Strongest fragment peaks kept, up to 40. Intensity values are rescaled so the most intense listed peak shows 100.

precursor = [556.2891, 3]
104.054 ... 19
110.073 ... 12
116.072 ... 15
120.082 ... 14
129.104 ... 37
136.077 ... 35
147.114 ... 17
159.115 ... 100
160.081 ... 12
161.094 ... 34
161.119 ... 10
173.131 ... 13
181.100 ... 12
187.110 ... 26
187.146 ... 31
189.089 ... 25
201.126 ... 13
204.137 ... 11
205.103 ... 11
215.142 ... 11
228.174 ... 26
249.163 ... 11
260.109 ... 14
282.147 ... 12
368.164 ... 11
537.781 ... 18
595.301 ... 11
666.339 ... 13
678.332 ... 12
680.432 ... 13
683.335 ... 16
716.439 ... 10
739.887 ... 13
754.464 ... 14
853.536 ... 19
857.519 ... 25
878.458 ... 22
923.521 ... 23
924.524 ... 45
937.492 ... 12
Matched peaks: 147.11 y1 | 204.14 y2 | 595.30 y5 | 666.34 y6 | 937.49 y9 | 537.78 y10^2+ | 739.89 y13^2+ | 189.09 b2 | 129.10 y1-18 | 187.11 y2-17 | 161.09 a2 | 104.05 M immonium | 110.07 H immonium | 136.08 Y immonium
Sequence: TSLYQHGTLAMLM(ox)GK (55%); else TSLYQHGTLAM(ox)LMGK (45%)

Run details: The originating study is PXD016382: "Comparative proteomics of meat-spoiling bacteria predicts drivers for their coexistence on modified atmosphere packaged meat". Recorded for this sample: material: bacterial cells; medium: meat simulation medium; time: exponential growth phase. Peptides were generated by digestion with trypsin. Peptides were fragmented with HCD and the spectra were recorded on Q Exactive HF-X.